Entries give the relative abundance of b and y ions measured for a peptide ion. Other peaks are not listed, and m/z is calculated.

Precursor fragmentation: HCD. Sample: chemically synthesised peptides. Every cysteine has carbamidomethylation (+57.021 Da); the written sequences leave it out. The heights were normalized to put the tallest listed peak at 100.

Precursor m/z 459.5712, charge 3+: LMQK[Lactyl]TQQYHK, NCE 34
147.113 93 y(1)
245.132 11 b(2)
284.172 76 y(2)
288.150 7 y(4)^2
402.704 9 y(6)^2
447.235 43 y(3)
502.762 12 y(7)^2
547.271 4 b(8)^2
566.791 10 y(8)^2
573.307 5 b(4)
575.294 26 y(4)
615.800 8 b(9)^2
632.311 11 y(9)^2
703.352 28 y(5)
804.400 100 y(6)
1004.516 69 y(7)
1132.575 6 y(8)

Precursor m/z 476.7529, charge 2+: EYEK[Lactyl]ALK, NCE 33
147.113 100 y(1)
260.197 41 y(2)
293.113 6 b(2)
330.700 2 y(5)^2
331.234 63 y(3)
412.232 6 y(6)^2
531.350 67 y(4)
660.393 77 y(5)
823.456 10 y(6)

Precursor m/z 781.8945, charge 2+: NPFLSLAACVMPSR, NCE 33
175.119 8 y(1)
212.103 21 b(2)
359.171 35 b(3)
359.204 18 y(3)
472.255 8 b(4)
490.244 10 y(4)
559.287 4 b(5)
589.313 5 y(5)
743.409 2 b(7)
749.343 15 y(6)
820.380 38 y(7)
891.418 62 y(8)
1004.502 30 y(9)
1091.534 100 y(10)
1204.618 51 y(11)
1351.686 17 y(12)

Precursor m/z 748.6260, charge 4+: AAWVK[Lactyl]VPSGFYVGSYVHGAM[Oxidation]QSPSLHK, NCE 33
143.081 6 b(2)
147.113 20 y(1)
284.172 30 y(2)
314.676 3 b(5)^2
329.161 47 b(3)
397.256 2 y(3)
428.229 23 b(4)
484.288 3 y(4)
581.341 25 y(5)
604.796 28 y(11)^2
626.305 2 y(17)^3
628.345 46 b(5)
654.330 10 y(12)^2
668.373 11 y(6)
727.414 47 b(6)
735.862 8 y(13)^2
755.697 10 y(21)^3
779.378 19 y(14)^2
788.720 5 y(22)^3
796.431 4 y(7)
807.888 100 y(15)^2
855.425 3 y(23)^3
857.422 47 y(16)^2
938.954 25 y(17)^2
943.467 6 y(8)
968.520 13 b(9)
1012.488 5 y(18)^2
1014.504 8 y(9)
1040.999 8 y(19)^2
1071.525 33 y(10)
1084.515 14 y(20)^2
1115.588 20 b(10)
1133.042 28 y(21)^2
1208.584 51 y(11)
1278.652 5 b(11)
1307.652 5 y(12)
1614.769 7 y(15)

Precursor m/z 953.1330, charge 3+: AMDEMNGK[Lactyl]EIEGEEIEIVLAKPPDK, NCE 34
147.113 11 y(1)
203.085 10 b(2)
262.140 4 y(2)
318.112 10 b(3)
359.193 12 y(3)
384.734 4 y(7)^2
447.154 9 b(4)
456.245 100 y(4)
584.340 16 y(5)
655.377 20 y(6)
768.461 24 y(7)
818.329 5 b(14)^2
867.530 13 y(8)
949.375 4 b(8)
980.614 7 y(9)
1109.656 9 y(10)
1537.847 5 y(14)

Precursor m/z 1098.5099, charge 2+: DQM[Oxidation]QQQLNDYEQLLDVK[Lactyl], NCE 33
244.093 100 b(2)
391.128 60 b(3)
519.187 61 b(4)
647.245 45 b(5)
1194.589 50 y(9)
1308.632 66 y(10)
1421.716 99 y(11)

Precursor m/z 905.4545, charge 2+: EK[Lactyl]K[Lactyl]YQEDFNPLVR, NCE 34
175.119 100 y(1)
274.187 10 y(2)
330.166 29 b(2)
484.324 30 y(4)
530.282 13 b(3)
745.436 25 y(6)
860.462 15 y(7)
989.505 30 y(8)
1117.564 24 y(9)
1280.627 58 y(10)
1480.743 23 y(11)
1536.722 56 b(11)
1635.790 97 b(12)

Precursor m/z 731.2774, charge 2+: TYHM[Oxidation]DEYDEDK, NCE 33
147.113 100 y(1)
262.140 10 y(2)
664.240 22 b(5)
680.754 42 y(10)^2
798.315 18 y(6)

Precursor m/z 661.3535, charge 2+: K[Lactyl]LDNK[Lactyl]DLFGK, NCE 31
147.113 45 y(1)
204.134 78 y(2)
314.207 40 b(2)
351.203 55 y(3)
372.200 2 b(5)^2
429.234 29 b(3)
429.714 1 b(6)^2
447.240 9 y(7)^2
464.287 28 y(4)
543.277 10 b(4)
561.295 4 y(9)^2
579.314 25 y(5)
743.393 11 b(5)
779.430 8 y(6)
858.420 8 b(6)
893.473 21 y(7)
971.504 7 b(7)
1008.500 100 y(8)
1118.573 4 b(8)
1121.584 34 y(9)

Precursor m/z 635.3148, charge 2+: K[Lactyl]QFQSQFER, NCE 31
175.119 79 y(1)
304.162 17 y(2)
329.182 70 b(2)
451.230 17 y(3)
471.227 3 y(7)^2
476.250 11 b(3)
535.257 2 y(8)^2
579.289 14 y(4)
604.309 4 b(4)
666.321 64 y(5)
794.379 34 y(6)
941.448 100 y(7)
1069.506 11 y(8)

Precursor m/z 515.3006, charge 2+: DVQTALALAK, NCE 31
147.113 34 y(1)
215.103 68 b(2)
218.150 26 y(2)
258.181 3 y(5)^2
331.234 43 y(3)
343.161 23 b(3)
344.224 2 y(7)^2
402.271 95 y(4)
408.253 3 y(8)^2
444.209 3 b(4)
586.392 39 y(6)
687.440 100 y(7)
812.451 4 b(8)
815.499 66 y(8)
883.488 2 b(9)

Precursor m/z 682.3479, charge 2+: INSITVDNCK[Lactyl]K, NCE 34
147.113 11 y(1)
228.134 100 b(2)
315.166 92 b(3)
347.229 43 y(2)
428.250 3 b(4)
529.298 1 b(5)

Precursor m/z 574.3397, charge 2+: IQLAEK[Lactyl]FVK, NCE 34
147.113 20 y(1)
242.150 55 b(2)
246.181 5 y(2)
355.234 6 b(3)
393.250 17 y(3)
593.366 18 y(4)
722.408 16 y(5)
793.445 50 y(6)
906.529 100 y(7)
1034.588 9 y(8)

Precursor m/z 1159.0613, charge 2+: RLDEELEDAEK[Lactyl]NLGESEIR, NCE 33
175.119 44 y(1)
288.203 39 y(2)
385.219 69 b(3)
504.278 26 y(4)
514.262 19 b(4)
643.305 24 b(5)
885.431 19 b(7)
917.469 10 y(8)
1000.458 100 b(8)
1117.585 23 y(9)
1200.538 19 b(10)
1317.664 92 y(11)
1400.654 15 b(11)
1932.903 12 y(16)